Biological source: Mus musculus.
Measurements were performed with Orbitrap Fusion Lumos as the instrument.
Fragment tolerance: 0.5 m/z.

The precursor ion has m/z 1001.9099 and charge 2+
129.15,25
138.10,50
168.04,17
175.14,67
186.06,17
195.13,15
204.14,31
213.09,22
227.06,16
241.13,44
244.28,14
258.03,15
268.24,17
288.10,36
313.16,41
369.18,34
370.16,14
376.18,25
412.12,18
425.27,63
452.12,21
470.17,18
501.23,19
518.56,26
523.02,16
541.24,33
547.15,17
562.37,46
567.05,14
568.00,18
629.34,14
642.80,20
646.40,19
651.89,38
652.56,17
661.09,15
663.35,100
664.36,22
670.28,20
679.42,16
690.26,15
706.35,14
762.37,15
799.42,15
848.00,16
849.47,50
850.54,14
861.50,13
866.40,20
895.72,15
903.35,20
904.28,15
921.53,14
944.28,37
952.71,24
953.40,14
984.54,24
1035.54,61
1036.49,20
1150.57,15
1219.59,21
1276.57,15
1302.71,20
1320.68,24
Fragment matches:
663.35	y5
175.14	y1
425.27	y3
1035.54	y9
849.47	y7
562.37	y4
241.13	b2
288.10	y2
369.18	b3
518.56	y9²⁺
1320.68	y12-H3PO4
213.09	a2
664.36	y5 13C
1219.59	y11-H3PO4
452.12	b4-H2O
1036.49	y9 13C
646.40	y5-NH3
470.17	b4
1150.57	y10
762.37	y6
953.40	precursor-H3PO4²⁺
850.54	y7 13C
Match: [Dehydrated]-EEQTDTS[Phospho]DGESVTHHIR
ID confidence: 65%
Could also be: [Dehydrated]-EEQTDT[Phospho]SDGESVTHHIR (prob. 25%); [Dehydrated]-EEQT[Phospho]DTSDGESVTHHIR (prob. 5%)
The doubt is over which residue is modified.
Source protein: Guanine nucleotide-binding protein-like 1 (Gnl1, P36916) | Location: 45-61 | Protein's organism: Mus musculus | Observed mass: 2001.805 Da